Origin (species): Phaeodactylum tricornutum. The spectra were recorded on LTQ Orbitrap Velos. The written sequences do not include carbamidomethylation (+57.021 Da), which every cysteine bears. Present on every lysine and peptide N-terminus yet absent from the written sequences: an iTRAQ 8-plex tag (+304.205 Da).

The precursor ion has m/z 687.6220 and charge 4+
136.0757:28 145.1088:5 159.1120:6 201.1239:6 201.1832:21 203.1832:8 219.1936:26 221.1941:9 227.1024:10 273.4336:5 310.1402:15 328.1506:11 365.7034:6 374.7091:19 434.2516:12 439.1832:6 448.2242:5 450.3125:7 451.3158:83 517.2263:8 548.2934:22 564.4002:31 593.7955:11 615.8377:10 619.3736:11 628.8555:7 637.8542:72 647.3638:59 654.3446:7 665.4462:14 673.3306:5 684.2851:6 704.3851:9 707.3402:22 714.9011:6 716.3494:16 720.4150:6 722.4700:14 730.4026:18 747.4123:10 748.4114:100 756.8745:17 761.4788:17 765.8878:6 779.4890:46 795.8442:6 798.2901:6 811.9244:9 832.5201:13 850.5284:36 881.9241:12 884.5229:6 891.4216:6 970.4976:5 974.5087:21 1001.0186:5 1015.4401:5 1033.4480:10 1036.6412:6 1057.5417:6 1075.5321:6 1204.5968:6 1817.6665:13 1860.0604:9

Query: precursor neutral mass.
2746.459 Da; that is (m/z − 1.00728) times 4.

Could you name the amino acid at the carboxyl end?
That is lysine (K).

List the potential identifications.
#1 EGGVTPETETGSVYSVAGGTIK: 0.99

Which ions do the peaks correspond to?
- 136.08: imm. Y
- 201.12: internal VT
- 227.10: internal PE
- 310.14: internal TPE-18
- 328.15: internal TPE
- 434.25: b1
- 451.32: y1
- 548.29: b3
- 564.40: y2
- 619.37: a4
- 647.36: b4
- 665.45: y3
- 720.42: a5
- 722.47: y4
- 730.40: b5-18
- 748.41: b5
- 761.48: y5-18
- 779.49: y5
- 832.52: y6-18
- 850.53: y6
- 974.51: b7
- 1057.54: b8-18
- 1204.60: b9

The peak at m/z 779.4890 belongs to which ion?
mz=779.4890; ion=y5; description=the last 5 residues (GGTIK), charge 1+

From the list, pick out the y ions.
y1, y2, y3, y4, y5 and y6.